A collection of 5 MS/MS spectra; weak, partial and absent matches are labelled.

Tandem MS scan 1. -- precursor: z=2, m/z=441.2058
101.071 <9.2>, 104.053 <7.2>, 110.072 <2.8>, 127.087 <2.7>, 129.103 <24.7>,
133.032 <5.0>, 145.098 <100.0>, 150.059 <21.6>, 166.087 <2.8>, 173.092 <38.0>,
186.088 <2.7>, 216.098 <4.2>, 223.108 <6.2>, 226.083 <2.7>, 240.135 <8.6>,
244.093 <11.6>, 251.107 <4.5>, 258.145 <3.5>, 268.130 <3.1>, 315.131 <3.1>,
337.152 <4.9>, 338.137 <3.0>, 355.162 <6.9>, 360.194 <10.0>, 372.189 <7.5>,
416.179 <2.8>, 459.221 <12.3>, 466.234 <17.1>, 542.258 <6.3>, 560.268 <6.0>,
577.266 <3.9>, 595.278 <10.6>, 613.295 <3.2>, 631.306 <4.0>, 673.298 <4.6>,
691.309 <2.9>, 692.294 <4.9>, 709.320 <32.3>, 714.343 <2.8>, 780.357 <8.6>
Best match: TANEKSTM 99%
Calculated monoisotopic mass: 880.3960 Da | Bonds covered: 7 of 7 | Protein: Keratin, type I cytoskeletal 9 (KRT9, P35527) | Protein's organism: Homo sapiens
Interpreted peaks:
104.053	imm M
145.098	a2
150.059	y1
173.092	b2
186.088	int. AN
216.098	int. NE-CO
226.083	int. NE-H2O
240.135	int. EK-H2O
244.093	int. NE
251.107	y2
258.145	int. EK
315.131	int. ANE
338.137	y3
355.162	y6++
372.189	int. NEK
416.179	b4
459.221	int. NEKS
466.234	y4
577.266	y5-H2O
595.278	y5
613.295	b6-H2O
631.306	b6
691.309	y6-H2O
692.294	y6-NH3
709.320	y6
714.343	b7-H2O
780.357	y7

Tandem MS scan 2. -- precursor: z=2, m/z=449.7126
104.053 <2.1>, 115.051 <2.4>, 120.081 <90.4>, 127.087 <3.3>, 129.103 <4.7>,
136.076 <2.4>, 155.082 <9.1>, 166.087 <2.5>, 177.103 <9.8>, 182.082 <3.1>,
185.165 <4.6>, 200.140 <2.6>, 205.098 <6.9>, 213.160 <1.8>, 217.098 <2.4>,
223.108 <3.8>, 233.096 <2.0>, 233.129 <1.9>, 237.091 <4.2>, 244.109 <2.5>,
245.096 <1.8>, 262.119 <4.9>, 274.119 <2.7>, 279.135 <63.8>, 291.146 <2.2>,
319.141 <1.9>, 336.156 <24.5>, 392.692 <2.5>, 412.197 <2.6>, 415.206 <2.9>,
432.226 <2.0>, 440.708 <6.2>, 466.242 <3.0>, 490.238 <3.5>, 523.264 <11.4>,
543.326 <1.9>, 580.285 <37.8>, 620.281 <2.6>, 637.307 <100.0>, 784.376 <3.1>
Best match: GGFGGGSRGF 55%; else GGFGGGSFRG 45%
The evidence is split between these peptides.
Interpreted peaks for the leading candidate:
115.051	b2
120.081	imm F
166.087	y1
205.098	y2-H2O
223.108	y2
244.109	b3-H2O
262.119	b3
291.146	a4
319.141	b4
392.692	y8++
412.197	y9-H2O++
440.708	precursor-H2O++
466.242	y4
523.264	y5
580.285	y6
620.281	y7-NH3
637.307	y7
784.376	y8

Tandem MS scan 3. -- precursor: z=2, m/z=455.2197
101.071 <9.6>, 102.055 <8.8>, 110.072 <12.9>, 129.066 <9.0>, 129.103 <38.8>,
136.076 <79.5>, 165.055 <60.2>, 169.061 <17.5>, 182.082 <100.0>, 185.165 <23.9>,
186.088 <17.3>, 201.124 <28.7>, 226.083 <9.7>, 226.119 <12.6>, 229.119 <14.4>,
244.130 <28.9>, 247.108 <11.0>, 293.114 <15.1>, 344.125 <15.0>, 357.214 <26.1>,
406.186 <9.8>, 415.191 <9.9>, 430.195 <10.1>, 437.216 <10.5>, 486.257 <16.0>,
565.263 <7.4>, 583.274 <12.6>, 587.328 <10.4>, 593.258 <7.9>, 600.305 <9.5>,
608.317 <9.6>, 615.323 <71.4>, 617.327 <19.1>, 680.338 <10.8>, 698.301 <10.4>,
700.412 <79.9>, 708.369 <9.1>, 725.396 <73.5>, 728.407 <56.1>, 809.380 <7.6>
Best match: KDIENQY 99%
Calculated monoisotopic mass: 908.4240 Da | Bonds covered: 5 of 6 | Protein: Keratin, type I cytoskeletal 9 (KRT9, P35527) | Protein's organism: Homo sapiens
Interpreted peaks:
101.071	imm Q
102.055	imm E
136.076	imm Y
182.082	y1
226.119	b2-H2O
244.130	b2
293.114	y2-NH3
357.214	b3
486.257	b4
583.274	b5-NH3
600.305	b5

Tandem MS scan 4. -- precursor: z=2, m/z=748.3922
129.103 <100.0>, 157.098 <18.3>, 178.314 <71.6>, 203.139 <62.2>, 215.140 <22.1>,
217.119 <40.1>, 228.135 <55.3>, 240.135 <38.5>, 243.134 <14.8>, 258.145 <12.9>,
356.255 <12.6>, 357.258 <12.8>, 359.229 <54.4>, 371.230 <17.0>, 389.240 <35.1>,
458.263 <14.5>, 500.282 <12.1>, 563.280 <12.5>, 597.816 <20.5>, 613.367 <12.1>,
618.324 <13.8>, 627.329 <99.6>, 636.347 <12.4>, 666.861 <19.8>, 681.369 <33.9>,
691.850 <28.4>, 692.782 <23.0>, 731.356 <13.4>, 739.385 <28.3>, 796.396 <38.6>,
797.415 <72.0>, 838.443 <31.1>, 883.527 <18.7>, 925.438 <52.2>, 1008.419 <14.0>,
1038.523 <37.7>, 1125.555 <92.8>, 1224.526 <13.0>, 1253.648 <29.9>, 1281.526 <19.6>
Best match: LEKSLEDTKNRY 99%
Calculated monoisotopic mass: 1494.7678 Da | Bonds covered: 7 of 11 | Protein: Keratin, type I cytoskeletal 9 (KRT9, P35527) | Protein's organism: Homo sapiens
Interpreted peaks:
215.140	a2
240.135	int. EK-H2O
243.134	b2
258.145	int. EK
371.230	b3
458.263	b4
563.280	y9++
618.324	y10-H2O++
627.329	y10++
681.369	y5
691.850	y11++
739.385	precursor-H2O++
796.396	y6
925.438	y7
1038.523	y8
1125.555	y9
1253.648	y10

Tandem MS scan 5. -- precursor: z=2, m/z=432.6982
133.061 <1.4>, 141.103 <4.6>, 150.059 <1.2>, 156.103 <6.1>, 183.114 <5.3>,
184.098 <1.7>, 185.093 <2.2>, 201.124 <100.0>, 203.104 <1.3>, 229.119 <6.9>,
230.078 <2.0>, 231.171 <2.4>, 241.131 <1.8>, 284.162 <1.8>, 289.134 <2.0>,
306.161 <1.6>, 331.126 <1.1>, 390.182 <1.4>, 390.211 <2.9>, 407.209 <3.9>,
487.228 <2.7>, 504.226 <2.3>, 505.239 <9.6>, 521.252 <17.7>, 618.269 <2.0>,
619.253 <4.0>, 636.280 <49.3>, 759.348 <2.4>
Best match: DIDNTRM 99%
Calculated monoisotopic mass: 863.3807 Da | Bonds covered: 5 of 6 | Protein: Keratin, type I cytoskeletal 9 (KRT9, P35527) | Protein's organism: Homo sapiens
Interpreted peaks:
150.059	y1
201.124	a2
229.119	b2
230.078	int. DN
289.134	y2-NH3
306.161	y2
331.126	int. DNT
390.182	y3-NH3
407.209	y3
487.228	int. DNTR
504.226	y4-NH3
521.252	y4
618.269	y5-H2O
619.253	y5-NH3
636.280	y5

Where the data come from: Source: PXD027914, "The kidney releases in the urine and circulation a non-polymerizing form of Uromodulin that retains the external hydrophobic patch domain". The sample was taken from Homo sapiens. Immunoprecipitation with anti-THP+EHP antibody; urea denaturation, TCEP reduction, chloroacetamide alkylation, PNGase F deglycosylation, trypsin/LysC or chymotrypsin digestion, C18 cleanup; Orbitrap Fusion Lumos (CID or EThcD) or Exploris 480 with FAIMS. Recorded for this sample: method: Orbitrap Fusion Lumos, chymotrypsin digest, EThcD. For digestion, chymotrypsin was used. Fragmentation mode: HCD.